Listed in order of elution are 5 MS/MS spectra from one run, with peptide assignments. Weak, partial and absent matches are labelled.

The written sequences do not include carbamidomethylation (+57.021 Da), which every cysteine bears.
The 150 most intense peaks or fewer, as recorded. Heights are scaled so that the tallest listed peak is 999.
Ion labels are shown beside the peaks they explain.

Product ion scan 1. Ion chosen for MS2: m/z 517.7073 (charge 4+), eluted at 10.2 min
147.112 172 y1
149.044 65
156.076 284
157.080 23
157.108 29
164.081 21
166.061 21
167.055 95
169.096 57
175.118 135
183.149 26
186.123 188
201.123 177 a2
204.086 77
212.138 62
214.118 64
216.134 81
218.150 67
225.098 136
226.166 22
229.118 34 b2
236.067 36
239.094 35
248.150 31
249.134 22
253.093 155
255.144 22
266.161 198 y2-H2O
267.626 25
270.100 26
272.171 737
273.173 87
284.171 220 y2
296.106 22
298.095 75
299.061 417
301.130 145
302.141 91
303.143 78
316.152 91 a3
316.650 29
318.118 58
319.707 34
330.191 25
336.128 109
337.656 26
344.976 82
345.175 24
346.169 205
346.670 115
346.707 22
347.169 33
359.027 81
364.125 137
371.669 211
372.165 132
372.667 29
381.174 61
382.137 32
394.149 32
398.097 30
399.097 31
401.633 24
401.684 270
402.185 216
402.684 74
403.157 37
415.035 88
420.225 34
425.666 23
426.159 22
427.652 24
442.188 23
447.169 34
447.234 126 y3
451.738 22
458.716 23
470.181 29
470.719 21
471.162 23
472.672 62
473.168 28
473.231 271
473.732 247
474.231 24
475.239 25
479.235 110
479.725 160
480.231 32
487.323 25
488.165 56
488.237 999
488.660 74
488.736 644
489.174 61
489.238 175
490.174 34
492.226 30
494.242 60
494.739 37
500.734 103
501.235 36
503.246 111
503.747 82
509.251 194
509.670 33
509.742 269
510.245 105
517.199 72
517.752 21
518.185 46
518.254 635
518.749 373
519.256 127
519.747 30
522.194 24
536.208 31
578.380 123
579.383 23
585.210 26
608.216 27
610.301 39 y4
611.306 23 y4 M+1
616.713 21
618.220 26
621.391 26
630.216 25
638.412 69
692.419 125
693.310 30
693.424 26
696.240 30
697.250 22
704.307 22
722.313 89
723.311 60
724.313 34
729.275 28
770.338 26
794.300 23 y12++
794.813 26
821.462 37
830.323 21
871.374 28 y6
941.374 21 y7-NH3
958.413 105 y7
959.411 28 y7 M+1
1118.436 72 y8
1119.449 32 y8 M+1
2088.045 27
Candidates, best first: {"VEN(deam)HTACHCSTCYYHK": "moderate", "VENHTACHCSTCYYHK at M+1": "very weak"}
Taxon: Homo sapiens

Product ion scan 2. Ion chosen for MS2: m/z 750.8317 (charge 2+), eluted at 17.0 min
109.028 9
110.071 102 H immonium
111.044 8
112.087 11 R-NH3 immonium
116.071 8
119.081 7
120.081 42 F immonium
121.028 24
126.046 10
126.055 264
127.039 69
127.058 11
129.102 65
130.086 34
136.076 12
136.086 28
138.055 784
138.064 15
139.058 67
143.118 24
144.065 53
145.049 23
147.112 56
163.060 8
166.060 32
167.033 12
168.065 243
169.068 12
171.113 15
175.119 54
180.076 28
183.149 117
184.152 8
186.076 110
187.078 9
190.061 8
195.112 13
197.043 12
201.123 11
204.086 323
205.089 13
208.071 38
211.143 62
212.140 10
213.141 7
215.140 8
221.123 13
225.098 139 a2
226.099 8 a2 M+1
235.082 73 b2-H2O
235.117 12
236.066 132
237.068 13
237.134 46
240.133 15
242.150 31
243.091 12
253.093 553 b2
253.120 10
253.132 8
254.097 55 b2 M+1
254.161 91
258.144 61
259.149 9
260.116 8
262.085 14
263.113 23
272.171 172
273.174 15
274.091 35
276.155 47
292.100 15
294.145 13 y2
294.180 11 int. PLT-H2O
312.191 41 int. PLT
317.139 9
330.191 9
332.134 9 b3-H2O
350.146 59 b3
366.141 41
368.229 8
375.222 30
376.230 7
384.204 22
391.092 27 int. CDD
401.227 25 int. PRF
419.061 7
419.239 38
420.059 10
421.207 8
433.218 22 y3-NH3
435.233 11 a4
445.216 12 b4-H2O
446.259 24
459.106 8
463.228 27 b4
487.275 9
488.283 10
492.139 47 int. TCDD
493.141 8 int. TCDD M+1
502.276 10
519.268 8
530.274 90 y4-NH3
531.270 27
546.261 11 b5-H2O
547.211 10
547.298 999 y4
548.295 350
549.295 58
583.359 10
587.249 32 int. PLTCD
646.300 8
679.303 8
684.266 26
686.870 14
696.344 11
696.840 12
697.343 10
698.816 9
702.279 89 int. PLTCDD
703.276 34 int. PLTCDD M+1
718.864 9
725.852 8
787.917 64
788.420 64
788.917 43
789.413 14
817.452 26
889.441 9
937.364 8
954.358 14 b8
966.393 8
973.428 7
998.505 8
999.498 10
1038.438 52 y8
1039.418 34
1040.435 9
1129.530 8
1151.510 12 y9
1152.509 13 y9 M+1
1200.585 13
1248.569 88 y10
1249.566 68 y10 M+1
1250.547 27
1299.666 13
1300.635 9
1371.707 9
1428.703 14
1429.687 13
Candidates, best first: {"DHPLTCDDPRFQ": "moderate"}

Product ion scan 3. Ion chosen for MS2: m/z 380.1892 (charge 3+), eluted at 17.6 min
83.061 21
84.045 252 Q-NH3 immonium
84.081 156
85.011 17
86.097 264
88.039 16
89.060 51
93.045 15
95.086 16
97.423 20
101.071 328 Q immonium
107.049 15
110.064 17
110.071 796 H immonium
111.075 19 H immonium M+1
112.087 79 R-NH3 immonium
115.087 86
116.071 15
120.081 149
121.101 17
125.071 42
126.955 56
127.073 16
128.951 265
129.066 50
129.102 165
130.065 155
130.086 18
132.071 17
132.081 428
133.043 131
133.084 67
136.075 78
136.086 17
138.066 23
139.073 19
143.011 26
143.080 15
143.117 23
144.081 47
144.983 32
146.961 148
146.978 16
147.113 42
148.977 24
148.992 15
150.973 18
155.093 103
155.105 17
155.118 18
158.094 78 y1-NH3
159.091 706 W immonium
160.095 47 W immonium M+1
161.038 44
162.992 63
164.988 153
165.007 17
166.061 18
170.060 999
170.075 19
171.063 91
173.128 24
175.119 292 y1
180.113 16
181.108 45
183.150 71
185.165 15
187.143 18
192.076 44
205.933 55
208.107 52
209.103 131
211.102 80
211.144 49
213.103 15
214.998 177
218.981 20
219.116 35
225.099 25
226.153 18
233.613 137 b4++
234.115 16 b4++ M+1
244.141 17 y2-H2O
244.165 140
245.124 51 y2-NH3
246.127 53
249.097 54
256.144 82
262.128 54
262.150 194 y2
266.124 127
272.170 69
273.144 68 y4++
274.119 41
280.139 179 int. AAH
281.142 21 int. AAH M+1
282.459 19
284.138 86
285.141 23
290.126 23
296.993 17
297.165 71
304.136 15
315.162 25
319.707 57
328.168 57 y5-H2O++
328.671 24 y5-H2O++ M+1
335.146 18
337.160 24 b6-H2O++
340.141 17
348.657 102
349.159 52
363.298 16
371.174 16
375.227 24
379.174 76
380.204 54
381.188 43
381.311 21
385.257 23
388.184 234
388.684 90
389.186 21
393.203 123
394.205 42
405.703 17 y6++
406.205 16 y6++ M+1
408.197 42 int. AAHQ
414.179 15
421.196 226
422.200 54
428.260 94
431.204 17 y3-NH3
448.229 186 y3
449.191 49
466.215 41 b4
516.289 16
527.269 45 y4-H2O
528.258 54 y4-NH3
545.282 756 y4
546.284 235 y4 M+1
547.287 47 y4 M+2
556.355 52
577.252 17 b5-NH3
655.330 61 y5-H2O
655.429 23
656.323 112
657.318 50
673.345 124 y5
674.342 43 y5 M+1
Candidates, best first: {"WAAHQPWSR": "very strong"}
Matched intensity: 39%
Taxon: Homo sapiens
Specificity: one end was not made by the enzyme

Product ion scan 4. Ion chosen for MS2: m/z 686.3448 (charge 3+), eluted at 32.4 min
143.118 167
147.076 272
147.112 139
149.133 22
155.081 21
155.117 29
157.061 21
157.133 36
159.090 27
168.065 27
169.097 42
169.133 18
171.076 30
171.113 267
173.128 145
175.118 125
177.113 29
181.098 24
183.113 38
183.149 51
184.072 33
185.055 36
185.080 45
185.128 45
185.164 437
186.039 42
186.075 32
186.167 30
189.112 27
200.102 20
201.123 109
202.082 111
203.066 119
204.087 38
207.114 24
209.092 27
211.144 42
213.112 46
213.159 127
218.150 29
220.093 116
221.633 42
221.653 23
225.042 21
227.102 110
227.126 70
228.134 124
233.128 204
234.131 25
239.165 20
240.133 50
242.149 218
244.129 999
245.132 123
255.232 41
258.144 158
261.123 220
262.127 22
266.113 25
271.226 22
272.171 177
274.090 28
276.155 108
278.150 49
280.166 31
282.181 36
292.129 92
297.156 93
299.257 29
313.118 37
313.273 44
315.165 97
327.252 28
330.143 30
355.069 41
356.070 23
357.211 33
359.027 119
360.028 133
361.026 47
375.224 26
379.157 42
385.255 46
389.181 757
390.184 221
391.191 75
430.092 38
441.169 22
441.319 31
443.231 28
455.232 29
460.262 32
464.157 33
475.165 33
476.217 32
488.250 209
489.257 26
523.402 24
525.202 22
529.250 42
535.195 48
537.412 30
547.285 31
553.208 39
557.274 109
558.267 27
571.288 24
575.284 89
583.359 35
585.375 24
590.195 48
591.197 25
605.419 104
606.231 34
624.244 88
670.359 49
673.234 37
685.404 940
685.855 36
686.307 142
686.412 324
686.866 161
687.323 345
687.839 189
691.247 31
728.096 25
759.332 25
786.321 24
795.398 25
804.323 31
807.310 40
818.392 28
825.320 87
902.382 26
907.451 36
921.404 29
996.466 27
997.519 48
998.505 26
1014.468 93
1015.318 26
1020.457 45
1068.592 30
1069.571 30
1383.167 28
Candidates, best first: unknown

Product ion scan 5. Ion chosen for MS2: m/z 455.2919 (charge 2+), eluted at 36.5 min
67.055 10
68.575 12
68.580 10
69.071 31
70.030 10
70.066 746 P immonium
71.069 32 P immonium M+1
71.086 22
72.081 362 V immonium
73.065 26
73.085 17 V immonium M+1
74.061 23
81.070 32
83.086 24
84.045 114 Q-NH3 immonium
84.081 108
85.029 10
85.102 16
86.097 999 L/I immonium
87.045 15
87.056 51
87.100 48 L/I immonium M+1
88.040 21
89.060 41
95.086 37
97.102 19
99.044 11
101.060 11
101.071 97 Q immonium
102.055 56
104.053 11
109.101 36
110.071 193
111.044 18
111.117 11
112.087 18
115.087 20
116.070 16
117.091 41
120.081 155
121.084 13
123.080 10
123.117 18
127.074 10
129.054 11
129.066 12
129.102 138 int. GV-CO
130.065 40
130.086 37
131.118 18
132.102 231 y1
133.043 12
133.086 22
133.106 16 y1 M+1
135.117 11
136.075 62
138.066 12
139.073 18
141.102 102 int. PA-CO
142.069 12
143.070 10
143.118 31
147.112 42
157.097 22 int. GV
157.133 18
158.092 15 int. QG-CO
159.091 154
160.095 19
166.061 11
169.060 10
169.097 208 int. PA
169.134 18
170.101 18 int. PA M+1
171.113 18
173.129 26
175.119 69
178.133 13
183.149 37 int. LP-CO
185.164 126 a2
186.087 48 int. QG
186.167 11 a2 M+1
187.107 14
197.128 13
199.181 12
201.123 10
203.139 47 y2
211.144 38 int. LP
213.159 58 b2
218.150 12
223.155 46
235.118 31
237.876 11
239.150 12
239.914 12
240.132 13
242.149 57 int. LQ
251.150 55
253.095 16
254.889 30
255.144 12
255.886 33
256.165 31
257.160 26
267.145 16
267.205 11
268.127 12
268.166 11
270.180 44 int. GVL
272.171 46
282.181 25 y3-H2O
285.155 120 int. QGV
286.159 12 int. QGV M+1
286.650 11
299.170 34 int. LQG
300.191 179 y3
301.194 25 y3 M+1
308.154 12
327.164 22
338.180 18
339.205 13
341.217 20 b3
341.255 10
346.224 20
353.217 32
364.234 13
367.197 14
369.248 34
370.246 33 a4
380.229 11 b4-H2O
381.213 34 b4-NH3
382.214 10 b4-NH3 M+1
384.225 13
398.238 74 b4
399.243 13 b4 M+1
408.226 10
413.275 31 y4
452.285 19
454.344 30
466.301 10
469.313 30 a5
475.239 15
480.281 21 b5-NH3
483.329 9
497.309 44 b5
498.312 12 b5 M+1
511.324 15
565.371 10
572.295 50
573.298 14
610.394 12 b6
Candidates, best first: {"VLQGVLPAL": "strong"}
Matched intensity: 61%
Specificity: one end was not made by the enzyme

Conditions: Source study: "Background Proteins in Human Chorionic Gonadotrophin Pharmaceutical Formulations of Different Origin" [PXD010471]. Species of origin: Homo sapiens. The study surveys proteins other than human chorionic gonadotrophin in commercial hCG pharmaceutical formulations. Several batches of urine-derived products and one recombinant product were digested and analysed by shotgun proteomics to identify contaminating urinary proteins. Formulations dissolved in 50 mM TEAB, reduced with DTT, alkylated with iodoacetamide, trypsin-digested overnight; LC-MS/MS on a Q Exactive. Cleaved with trypsin. Instrument used: Q Exactive. Fragmentation used: HCD.